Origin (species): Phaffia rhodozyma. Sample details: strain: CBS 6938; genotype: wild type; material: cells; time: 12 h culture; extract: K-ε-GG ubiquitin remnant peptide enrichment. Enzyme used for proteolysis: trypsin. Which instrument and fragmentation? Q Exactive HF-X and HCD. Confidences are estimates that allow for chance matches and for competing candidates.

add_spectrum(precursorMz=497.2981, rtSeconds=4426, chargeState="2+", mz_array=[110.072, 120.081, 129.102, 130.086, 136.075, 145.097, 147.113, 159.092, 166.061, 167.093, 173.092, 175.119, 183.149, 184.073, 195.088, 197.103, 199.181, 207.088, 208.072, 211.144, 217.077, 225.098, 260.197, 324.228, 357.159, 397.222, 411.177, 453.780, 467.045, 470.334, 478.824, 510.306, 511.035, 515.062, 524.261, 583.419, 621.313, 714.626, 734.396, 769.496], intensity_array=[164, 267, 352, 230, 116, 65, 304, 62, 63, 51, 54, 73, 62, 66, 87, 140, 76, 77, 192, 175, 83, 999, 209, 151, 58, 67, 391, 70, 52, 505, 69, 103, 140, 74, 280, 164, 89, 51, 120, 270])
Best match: SHWLPLIK
Probability: 99%
Elemental formula: C49H76N12O10 | Calculated mass: 992.5807 Da | Mass error: +0.9 ppm | Bond coverage: 7 of 7 | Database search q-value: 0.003 | Measured neutral mass: 992.582 Da | Termini: one end was not made by the enzyme | Residues whose order the peaks leave open: none
Peak annotations: 110.072 -> imm H, 129.102 -> y1-H2O, 130.086 -> y1-NH3, 147.113 -> y1, 159.092 -> imm W, 183.149 -> internal LP-CO, 197.103 -> a2, 207.088 -> b2-H2O, 211.144 -> internal LP, 225.098 -> b2, 260.197 -> y2, 324.228 -> internal LPL, 397.222 -> internal WLP, 411.177 -> b3, 453.780 -> y7 2+, 470.334 -> y4, 510.306 -> internal WLPL, 524.261 -> b4, 583.419 -> y5, 621.313 -> b5, 734.396 -> b6, 769.496 -> y6